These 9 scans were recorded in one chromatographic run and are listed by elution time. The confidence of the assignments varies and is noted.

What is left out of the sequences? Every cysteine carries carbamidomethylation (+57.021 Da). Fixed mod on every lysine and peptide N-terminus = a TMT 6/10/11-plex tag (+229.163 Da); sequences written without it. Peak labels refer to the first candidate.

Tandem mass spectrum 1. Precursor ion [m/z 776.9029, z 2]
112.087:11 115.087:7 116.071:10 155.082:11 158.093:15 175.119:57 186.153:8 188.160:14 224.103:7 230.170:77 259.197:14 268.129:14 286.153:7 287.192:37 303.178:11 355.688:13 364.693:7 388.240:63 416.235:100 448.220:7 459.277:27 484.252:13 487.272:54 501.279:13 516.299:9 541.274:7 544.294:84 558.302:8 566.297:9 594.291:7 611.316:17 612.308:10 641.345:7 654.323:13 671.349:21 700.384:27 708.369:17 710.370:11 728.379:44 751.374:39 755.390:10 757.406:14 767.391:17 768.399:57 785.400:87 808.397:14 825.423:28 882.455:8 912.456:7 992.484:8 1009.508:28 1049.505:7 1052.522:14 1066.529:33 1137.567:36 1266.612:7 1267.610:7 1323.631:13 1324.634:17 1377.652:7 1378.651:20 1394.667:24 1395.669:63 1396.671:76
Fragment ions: nothing assigned
Putative IDs: no confident match

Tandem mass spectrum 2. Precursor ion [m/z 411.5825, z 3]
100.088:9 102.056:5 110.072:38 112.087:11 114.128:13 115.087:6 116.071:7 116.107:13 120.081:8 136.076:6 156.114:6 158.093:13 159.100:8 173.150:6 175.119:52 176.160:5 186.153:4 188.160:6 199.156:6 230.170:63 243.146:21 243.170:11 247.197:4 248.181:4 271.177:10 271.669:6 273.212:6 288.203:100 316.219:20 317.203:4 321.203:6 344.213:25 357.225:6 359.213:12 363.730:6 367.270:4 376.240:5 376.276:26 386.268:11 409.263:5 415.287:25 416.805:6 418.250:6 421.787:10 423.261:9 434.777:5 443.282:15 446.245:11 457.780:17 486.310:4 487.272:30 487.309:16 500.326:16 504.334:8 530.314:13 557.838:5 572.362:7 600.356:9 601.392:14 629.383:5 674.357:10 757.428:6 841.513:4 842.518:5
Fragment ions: nothing assigned
Putative IDs: none found

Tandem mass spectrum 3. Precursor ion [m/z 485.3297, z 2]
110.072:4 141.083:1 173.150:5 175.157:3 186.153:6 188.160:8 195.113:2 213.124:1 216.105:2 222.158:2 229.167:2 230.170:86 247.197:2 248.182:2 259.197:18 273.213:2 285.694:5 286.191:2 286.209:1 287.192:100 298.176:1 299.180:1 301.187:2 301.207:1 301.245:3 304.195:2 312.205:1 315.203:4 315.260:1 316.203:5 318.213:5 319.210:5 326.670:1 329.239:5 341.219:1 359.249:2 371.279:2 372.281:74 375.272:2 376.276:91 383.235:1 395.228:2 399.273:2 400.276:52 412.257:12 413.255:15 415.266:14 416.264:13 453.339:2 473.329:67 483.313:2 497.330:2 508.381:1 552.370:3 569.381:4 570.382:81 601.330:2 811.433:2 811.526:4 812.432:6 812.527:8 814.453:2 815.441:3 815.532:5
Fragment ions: nothing assigned
Putative IDs: no peptide assigned

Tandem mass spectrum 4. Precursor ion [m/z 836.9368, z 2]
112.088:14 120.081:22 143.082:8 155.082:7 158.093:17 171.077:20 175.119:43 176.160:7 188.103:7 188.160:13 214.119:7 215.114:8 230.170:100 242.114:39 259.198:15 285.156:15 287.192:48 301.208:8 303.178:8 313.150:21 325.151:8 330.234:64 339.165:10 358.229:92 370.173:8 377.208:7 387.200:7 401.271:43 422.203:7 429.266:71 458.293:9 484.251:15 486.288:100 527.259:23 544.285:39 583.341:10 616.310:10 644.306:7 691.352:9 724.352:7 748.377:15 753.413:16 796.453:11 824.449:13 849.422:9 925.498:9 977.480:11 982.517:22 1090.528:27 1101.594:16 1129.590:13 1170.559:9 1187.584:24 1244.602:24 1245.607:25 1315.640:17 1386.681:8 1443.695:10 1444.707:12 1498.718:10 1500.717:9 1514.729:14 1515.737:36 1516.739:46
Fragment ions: nothing assigned
Putative IDs: unknown

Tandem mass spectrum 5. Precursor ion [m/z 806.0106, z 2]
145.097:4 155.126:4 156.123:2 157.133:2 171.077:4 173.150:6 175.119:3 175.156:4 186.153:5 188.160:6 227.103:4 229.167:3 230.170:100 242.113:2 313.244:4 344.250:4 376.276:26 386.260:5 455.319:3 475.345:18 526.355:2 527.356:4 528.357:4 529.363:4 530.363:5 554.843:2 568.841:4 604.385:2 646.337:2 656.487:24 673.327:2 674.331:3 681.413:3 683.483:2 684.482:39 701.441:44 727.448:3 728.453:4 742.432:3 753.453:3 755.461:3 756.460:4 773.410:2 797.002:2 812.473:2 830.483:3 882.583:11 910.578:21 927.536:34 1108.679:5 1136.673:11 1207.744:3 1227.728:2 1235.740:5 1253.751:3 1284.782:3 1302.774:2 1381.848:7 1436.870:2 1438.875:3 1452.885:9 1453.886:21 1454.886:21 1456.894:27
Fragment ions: nothing assigned
Putative IDs: not identified

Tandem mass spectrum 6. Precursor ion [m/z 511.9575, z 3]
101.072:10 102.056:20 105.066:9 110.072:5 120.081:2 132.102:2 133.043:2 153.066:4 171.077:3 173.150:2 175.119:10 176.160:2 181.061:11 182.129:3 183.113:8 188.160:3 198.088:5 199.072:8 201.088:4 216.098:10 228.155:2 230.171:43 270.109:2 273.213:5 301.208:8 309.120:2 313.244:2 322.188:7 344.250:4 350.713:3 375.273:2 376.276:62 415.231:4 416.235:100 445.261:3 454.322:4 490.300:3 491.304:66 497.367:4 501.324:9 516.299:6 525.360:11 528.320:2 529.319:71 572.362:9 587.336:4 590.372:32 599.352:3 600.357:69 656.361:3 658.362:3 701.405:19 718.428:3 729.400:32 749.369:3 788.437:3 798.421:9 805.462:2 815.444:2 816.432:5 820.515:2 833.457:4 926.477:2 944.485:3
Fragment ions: nothing assigned
Putative IDs: unknown
Some peaks fit a peptide that may have been co-isolated: ADIAESQVNK (3+), giving y1 = 376.28, b2 = 416.24, b3 = 529.32, b4 = 600.36, b5 = 729.40, b6 = 816.43, b7 = 944.49

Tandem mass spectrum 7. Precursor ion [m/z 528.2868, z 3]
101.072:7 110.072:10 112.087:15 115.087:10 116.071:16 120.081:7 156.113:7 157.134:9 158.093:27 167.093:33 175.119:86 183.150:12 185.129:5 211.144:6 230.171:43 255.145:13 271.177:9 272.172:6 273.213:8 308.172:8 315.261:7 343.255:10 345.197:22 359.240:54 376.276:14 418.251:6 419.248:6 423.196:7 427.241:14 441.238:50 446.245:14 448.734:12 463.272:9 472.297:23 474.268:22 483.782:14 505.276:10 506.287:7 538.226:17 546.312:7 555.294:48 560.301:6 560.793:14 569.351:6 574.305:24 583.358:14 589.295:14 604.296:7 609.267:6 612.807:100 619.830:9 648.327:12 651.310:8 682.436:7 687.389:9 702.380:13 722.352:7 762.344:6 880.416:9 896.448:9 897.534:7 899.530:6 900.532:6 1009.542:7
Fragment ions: nothing assigned
Putative IDs: no confident match

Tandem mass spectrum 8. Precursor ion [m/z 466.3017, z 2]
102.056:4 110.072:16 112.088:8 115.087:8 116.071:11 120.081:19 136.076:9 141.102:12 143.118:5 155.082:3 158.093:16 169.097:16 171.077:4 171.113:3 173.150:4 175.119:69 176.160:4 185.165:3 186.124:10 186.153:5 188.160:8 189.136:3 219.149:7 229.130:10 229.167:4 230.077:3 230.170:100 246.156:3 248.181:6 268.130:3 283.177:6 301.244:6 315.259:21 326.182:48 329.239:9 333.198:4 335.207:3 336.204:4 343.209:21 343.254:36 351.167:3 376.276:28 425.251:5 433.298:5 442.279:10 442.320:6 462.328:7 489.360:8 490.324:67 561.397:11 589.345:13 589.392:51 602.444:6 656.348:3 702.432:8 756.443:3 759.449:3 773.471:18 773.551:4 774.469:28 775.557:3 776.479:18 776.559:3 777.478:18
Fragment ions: nothing assigned
Putative IDs: no confident match

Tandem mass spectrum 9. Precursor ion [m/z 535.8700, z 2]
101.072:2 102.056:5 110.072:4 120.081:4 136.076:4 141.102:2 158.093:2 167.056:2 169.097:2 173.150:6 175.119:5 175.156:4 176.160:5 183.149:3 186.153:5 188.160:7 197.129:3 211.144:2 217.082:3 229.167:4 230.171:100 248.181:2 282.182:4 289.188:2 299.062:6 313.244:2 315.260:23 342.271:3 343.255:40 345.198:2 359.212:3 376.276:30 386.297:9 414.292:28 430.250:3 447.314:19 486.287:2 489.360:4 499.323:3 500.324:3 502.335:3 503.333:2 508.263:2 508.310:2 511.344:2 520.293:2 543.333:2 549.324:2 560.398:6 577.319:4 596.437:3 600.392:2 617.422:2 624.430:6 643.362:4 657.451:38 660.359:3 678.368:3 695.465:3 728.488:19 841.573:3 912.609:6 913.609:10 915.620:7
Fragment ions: nothing assigned
Putative IDs: unassigned

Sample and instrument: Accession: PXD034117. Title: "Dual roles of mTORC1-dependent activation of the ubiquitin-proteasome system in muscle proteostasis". Sample organism: Mus musculus. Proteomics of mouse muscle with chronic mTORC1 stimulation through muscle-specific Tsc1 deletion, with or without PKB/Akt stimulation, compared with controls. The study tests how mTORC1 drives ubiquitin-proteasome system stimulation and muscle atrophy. The sample: material: skeletal muscle. Proteolysis was carried out with trypsin. Instrument | Q Exactive HF.